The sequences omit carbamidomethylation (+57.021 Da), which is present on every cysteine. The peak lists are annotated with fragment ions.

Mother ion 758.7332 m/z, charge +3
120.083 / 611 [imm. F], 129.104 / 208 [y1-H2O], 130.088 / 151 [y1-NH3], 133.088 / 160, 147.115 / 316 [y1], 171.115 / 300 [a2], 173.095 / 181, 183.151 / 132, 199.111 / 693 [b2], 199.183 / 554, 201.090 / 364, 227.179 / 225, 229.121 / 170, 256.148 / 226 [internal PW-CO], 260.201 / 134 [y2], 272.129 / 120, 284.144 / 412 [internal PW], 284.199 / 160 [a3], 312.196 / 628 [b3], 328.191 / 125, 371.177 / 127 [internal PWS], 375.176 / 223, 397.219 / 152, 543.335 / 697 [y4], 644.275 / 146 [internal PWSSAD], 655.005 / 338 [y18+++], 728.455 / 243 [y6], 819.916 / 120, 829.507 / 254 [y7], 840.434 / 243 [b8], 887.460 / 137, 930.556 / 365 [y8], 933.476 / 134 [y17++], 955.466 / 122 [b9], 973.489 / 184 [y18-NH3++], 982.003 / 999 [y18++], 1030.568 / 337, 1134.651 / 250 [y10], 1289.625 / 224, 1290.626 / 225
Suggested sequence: TPIPWSSADNAGFTTGKPWLK
Probability correct: 99%
Runners-up: nothing close
PTMs: none
Elemental formula: C106H156N26O30
Mass error: +13.0 ppm
Intensity explained: 70%
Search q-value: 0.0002
Organism: Brochothrix thermosphacta
Precursor neutral mass: 2273.178 Da
Residues whose order the peaks leave open: T1-P2, W5-A8, N10-A11, G12-F13, G16-K17, P18-W19

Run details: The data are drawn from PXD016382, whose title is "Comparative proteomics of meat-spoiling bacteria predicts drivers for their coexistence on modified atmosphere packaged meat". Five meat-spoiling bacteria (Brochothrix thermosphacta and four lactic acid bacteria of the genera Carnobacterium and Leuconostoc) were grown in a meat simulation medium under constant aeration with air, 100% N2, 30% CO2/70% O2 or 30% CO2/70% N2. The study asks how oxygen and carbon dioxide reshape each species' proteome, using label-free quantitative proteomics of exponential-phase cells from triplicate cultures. Recorded for this sample: material: bacterial cells; medium: meat simulation medium; time: exponential growth phase. Protein cleavage by trypsin. The measurements used Q Exactive HF-X as the mass spectrometer and HCD for fragmentation.